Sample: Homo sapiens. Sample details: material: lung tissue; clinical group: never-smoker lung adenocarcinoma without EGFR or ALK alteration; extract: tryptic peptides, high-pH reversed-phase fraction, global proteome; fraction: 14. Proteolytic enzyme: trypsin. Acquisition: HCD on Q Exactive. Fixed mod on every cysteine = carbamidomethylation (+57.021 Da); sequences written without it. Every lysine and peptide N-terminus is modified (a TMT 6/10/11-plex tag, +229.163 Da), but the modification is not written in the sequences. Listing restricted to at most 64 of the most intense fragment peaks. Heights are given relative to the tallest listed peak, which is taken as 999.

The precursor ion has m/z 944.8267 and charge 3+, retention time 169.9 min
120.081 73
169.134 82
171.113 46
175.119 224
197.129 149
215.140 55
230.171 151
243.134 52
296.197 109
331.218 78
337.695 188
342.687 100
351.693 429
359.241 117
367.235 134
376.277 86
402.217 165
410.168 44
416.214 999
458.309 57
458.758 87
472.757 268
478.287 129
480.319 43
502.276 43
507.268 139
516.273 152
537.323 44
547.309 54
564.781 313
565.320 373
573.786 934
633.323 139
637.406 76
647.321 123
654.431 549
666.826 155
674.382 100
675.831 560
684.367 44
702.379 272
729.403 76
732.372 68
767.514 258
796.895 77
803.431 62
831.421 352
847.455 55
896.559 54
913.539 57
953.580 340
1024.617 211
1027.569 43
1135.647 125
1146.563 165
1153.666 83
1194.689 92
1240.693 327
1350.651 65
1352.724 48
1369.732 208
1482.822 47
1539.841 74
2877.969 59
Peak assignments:
120.081 → imm(F)
169.134 → PV-CO internal
171.113 → GL internal
175.119 → y1
197.129 → PV internal
215.140 → EL-CO internal
230.171 → tag ion
243.134 → EL internal
296.197 → PVV internal
331.218 → b1
342.687 → b4-H2O++
351.693 → b4++
359.241 → y3
367.235 → PVVA internal
416.214 → b5++
458.309 → y4
472.757 → b6++
478.287 → b2
480.319 → PVVAI internal
507.268 → b7-H2O++
516.273 → b7++
537.323 → a3
547.309 → b3-H2O
564.781 → b8-H2O++
565.320 → b3
573.786 → b8++
637.406 → y6-NH3
647.321 → b9++
654.431 → y6
666.826 → b10-H2O++
674.382 → a4
675.831 → b10++
684.367 → b4-H2O
702.379 → b4
732.372 → b11++
767.514 → y7
796.895 → b12++
803.431 → a5
831.421 → b5
896.559 → y8
953.580 → y9
1024.617 → y10
1135.647 → y11-H2O
1146.563 → b8
1153.666 → y11
1240.693 → y12
1350.651 → b10
1369.732 → y13
1482.822 → y14
1539.841 → y15
Peptide call: TFSHELSDFGLEST(fo)AGEIPVVAIR (very likely); alternatively TFSHELSDFGLES(fo)TAGEIPVVAIR (long shot)
Chemical formula: C124[13C]4H199N30[15N]O41; Calculated mass: 2831.4544 Da; Error: +1.4 ppm; Backbone bonds with an ion: 21 of 23; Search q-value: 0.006; Protein: Protein disulfide-isomerase A3 (PDIA3, P30101); Measured neutral mass: 2831.458 Da; Order taken from the database: P19-V20, A22-I23